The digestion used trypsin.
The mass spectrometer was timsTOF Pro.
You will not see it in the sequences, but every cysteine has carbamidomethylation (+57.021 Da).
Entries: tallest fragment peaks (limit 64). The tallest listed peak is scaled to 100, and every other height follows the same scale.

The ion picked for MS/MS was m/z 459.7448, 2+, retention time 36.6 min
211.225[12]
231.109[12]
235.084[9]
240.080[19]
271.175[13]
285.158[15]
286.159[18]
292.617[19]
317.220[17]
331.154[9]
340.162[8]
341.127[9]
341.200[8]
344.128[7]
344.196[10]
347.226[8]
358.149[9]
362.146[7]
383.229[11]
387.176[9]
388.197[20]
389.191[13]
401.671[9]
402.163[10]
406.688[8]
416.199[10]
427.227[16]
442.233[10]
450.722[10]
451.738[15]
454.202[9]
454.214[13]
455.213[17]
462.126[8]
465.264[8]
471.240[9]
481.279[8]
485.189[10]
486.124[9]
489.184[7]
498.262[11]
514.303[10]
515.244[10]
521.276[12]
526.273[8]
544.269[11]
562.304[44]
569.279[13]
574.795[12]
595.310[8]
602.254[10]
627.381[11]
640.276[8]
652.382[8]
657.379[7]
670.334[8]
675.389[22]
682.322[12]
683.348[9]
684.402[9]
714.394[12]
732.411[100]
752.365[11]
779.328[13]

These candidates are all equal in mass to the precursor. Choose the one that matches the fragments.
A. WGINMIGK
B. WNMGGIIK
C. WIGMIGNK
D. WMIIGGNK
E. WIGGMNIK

Candidate A, WGINMIGK. Tally of matched b and y ions: 5 for A, 2 for B, 2 for C, 1 for D and 2 for E.

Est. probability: 0.99
Fragment ions: 317.220 y3 | 562.304 y5 | 675.389 y6 | 732.411 y7 | 471.240 b4 | 454.214 b4-NH3 | 285.158 internal GIN | 416.199 internal GINM